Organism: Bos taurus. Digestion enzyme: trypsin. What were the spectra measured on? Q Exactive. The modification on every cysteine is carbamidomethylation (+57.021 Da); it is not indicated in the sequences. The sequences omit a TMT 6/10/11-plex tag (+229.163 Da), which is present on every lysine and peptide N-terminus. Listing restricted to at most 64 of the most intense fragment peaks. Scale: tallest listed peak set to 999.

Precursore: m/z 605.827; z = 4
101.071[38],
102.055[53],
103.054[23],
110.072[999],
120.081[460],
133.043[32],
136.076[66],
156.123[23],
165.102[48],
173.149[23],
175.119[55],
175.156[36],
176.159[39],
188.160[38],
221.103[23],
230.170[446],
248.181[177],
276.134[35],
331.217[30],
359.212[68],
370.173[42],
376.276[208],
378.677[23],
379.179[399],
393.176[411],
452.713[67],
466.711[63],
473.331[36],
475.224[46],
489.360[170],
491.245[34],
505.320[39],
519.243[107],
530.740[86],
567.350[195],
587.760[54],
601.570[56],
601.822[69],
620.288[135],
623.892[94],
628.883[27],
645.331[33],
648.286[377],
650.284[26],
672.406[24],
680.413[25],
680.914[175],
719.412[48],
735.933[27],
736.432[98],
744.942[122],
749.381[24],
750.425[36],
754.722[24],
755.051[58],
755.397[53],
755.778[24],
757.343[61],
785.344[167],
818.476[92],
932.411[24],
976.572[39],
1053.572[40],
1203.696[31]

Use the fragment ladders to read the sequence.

For precursor m/z 605.827 and charge 4+: neutral mass 2419.279 Da.

y ions, from the C-terminus, starting at water plus a proton (19.018):
y1 376.276: +357.258 = K(+229.16)
y2 489.360: +113.084 = L/I
y4 719.412: +230.052 = a gap consistent with D + D
How far from the last y ion to MH+? 1700.87 = unidentified residues

b ladder, starting at 1.007 for a proton, read from the N-terminus:
b1 359.212: +358.205 = E with the terminal +229.16
b2 519.243: +160.031 = C(+57.02)
b3 648.286: +129.043 = E
b4 785.344: +137.058 = H
b5 932.411: +147.067 = F

b 932.411 plus y 719.412 differs from the neutral mass plus two protons by 769.47 = unidentified residues

Sequence with mass gaps: ECEHF{769.47}{230.052}LK. L stands for leucine or isoleucine, which have the same mass.

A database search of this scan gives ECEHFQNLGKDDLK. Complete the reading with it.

769.47 = QNLGK(+229.16) (calculated 769.465)
230.052 = DD (calculated 230.054)
Total: 2419.277 Da calculated, 2419.279 Da from the precursor.

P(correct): 0.99
Marked peaks: [(101.071, "immonium Q"), (102.055, "immonium E"), (110.072, "immonium H"), (120.081, "immonium F"), (133.043, "immonium C(cam)"), (230.170, "whole tag"), (276.134, "internal FQ"), (331.217, "a1+"), (359.212, "b1+"), (376.276, "y1+"), (393.176, "b4++"), (466.711, "b5++"), (489.360, "y2+"), (491.245, "a2+"), (519.243, "b2+"), (530.740, "b6++"), (567.350, "y6++"), (587.760, "b7++"), (601.570, "parent-NH3++++"), (601.822, "parent-NH3++++ iso1"), (620.288, "a3+"), (623.892, "y7++"), (648.286, "b3+"), (672.406, "y8-NH3++"), (680.914, "y8++"), (719.412, "y4+"), (735.933, "y9-H2O++"), (736.432, "y9-NH3++"), (744.942, "y9++"), (785.344, "b4+"), (818.476, "y10++"), (932.411, "b5+")]